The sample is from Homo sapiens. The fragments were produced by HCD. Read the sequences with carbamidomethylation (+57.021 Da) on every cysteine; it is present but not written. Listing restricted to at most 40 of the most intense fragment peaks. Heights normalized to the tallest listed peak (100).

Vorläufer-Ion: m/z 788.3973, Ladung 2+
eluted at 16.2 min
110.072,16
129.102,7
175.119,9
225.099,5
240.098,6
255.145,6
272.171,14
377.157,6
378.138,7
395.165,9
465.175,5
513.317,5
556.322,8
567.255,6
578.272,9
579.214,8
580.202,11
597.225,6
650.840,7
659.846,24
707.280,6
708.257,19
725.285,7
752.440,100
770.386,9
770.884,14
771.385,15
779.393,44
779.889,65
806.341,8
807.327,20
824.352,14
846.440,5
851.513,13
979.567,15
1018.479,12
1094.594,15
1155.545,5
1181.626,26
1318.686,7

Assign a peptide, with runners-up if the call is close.
QEHSDQVPVGNIPR, probability 99%

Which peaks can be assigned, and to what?
110.072 imm(H) | 175.119 y1 | 225.099 internal HS | 240.098 b2-H2O | 255.145 y2-NH3 | 272.171 y2 | 377.157 b3-H2O | 378.138 b3-NH3 | 395.165 b3 | 465.175 b4-NH3 | 556.322 y5 | 579.214 b5-H2O | 580.202 b5-NH3 | 597.225 b5 | 650.840 y12-H2O²⁺ | 659.846 y12²⁺ | 707.280 b6-H2O | 708.257 b6-NH3 | 725.285 b6 | 752.440 y7 | 779.393 precursor-H2O²⁺ | 779.889 precursor-NH3²⁺ | 806.341 b7-H2O | 807.327 b7-NH3 | 824.352 b7 | 851.513 y8 | 979.567 y9 | 1094.594 y10 | 1181.626 y11 | 1318.686 y12

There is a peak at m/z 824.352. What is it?
The identity of the m/z 824.352 peak is b7: the first 7 residues (QEHSDQV), charge 1+.

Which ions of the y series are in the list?
y1, y2, y5, y7, y8, y9, y10, y11 and y12.